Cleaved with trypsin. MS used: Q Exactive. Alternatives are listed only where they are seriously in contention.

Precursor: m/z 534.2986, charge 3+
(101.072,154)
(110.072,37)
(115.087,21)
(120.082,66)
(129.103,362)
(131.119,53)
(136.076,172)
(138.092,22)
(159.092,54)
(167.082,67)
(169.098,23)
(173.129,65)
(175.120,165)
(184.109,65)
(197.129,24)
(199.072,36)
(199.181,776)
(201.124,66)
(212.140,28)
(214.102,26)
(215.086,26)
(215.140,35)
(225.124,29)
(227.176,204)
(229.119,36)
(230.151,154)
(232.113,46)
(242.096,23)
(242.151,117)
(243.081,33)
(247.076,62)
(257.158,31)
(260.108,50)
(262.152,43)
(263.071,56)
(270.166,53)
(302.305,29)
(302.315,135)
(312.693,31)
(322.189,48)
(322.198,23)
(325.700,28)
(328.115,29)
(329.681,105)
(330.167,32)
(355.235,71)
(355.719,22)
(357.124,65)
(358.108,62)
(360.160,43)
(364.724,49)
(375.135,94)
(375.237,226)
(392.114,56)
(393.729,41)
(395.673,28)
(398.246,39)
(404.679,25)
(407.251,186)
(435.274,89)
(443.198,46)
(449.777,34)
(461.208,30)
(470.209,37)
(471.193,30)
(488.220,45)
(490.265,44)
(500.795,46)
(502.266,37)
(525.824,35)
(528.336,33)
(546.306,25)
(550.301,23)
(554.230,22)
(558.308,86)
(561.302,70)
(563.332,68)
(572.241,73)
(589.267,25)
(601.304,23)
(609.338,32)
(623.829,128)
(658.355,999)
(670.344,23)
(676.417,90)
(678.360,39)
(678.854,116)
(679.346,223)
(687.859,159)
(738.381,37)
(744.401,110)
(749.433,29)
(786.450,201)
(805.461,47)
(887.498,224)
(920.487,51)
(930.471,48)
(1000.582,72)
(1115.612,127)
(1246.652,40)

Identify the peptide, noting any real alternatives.
LLQMDLTKPADISR, 0.99

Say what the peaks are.
658.355 is y_6 | 199.181 is a_2 | 375.237 is y_3 | 887.498 is y_8 | 679.346 is y_12-NH3^2+ | 227.176 is b_2 | 786.450 is y_7 | 175.120 is y_1 | 687.859 is y_12^2+ | 101.072 is imm. Q | 230.151 is int TK | 623.829 is y_11^2+ | 1115.612 is y_10 | 242.151 is int LQ | 678.854 is y_12-H2O^2+ | 744.401 is y_13^2+ | 329.681 is y_6^2+ | 375.135 is int QMD | 558.308 is y_10^2+ | 1000.582 is y_9 | 355.235 is b_3 | 561.302 is y_5 | 201.124 is int IS | 173.129 is int IS-CO | 247.076 is int MD | 260.108 is int QM | 500.795 is y_9^2+ | 232.113 is int QM-CO | 488.220 is int LQMD | 490.265 is y_4 | 360.160 is int MDL | 262.152 is y_2 | 393.729 is y_7^2+ | 1246.652 is y_11 | 229.119 is int DL | 215.140 is int LT | 330.167 is int DLT | 461.208 is int MDLT | 212.140 is int TK-H2O | 197.129 is int LT-H2O | 601.304 is b_5 | 169.098 is int PA